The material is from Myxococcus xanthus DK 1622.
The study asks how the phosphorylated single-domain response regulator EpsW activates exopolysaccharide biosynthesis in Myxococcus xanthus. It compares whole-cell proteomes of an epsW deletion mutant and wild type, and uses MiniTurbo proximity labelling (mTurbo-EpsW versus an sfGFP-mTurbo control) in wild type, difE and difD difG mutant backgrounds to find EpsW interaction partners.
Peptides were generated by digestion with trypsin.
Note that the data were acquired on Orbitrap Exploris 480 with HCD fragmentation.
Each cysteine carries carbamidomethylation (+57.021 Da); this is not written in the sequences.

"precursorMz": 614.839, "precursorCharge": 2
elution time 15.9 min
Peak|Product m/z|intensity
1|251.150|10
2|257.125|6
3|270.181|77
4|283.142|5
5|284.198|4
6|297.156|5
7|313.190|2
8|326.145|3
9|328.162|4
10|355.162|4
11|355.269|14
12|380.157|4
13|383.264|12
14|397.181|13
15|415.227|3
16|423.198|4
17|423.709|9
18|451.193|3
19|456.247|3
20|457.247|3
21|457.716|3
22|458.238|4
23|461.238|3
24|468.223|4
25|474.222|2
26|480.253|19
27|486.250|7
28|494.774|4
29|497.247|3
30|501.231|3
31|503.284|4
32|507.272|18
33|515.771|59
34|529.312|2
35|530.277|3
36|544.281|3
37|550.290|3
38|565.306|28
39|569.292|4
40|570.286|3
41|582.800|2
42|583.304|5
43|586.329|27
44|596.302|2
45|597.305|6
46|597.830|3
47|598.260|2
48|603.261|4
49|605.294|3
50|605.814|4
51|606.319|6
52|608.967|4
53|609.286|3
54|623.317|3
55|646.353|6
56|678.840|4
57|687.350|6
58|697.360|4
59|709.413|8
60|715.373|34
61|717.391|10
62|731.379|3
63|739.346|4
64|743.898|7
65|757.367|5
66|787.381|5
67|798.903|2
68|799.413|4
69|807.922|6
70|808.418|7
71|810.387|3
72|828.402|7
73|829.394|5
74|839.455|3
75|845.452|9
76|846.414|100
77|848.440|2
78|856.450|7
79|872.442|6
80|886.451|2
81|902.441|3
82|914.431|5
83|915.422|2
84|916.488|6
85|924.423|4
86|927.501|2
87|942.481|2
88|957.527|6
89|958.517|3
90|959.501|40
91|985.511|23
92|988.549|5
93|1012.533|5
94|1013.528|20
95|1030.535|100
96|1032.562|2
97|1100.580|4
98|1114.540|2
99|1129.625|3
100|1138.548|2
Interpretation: VVAIMEGREPK [99%]
Theoretical neutral mass: 1227.6645 Da
Share of listed intensity explained: 61%
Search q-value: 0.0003
Source protein: Chaperone protein DnaK (dnaK, A0AAE6KSK2)
Residues: 15-25
Precursor neutral mass: 1227.663 Da
Peptide ends: one end was not made by the enzyme
Order not shown by the fragments: R8-E9, P10-K11
Annotation: 270.181 is b3 | 284.198 is int(VAI) | 355.269 is a4 | 383.264 is b4 | 423.709 is y7++ | 480.253 is y8++ | 515.771 is y9++ | 529.312 is y4 | 565.306 is y10++ | 586.329 is y5 | 606.319 is p-NH3++ | 697.360 is y6-H2O | 715.373 is y6 | 828.402 is y7-H2O | 829.394 is y7-NH3 | 846.414 is y7 | 942.481 is y8-NH3 | 959.501 is y8 | 985.511 is b9 | 1012.533 is y9-H2O | 1030.535 is y9